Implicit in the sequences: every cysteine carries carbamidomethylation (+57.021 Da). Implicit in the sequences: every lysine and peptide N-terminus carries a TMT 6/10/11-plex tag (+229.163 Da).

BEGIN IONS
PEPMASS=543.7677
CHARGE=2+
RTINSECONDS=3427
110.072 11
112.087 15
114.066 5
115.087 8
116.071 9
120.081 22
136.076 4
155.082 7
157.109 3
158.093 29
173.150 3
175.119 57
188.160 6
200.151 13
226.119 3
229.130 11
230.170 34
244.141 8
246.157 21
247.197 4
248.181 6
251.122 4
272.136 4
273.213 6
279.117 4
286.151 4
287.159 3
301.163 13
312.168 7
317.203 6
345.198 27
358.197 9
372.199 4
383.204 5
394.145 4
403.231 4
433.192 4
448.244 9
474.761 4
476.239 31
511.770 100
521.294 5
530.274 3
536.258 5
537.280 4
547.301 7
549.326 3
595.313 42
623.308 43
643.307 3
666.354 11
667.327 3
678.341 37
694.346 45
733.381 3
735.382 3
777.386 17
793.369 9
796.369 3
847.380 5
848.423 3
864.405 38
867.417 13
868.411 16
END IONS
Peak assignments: 175.119: y1 +R; 246.157: y2 +A; 345.198: b1 +D; 476.239: b2 +M; 623.308: b3 +F; 694.346: b4 +A; 157.109: y1-H2O; 158.093: y1-NH3; 229.130: y2-NH3; 547.301: y5-CH4SO; 678.341: y6-CH4SO; 777.386: b5-CH4SO; 848.423: b6-CH4SO; 317.203: a1; 448.244: a2; 595.313: a3; 666.354: a4; 511.770: p-CH4SO++; 251.122: internal-MF-CO; 279.117: internal-MF; 112.087: immonium R-NH3; 120.081: immonium F; 230.170: tag ion
Peptide matches:
#1 DMFAM[+15.9949]AR	98%
PTMs: oxidation on M5
Elemental formula: C43[13C]4H76N11[15N]O13S2
Mass error: +0.7 ppm
Explained intensity: 68%
Bond coverage: 6 of 6
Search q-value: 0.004
Protein match: AFG3 like matrix AAA peptidase subunit 2, isoform A (Afg3l2, Q8T4G5)
Location: 411-417
Order not fixed by the main ion series: none

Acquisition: Species sampled: Drosophila melanogaster. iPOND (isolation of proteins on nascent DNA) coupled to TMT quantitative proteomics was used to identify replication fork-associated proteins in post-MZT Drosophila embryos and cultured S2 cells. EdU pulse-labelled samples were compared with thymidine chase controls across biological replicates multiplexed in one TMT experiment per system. Proteolysis: trypsin. Which fragmentation method? HCD.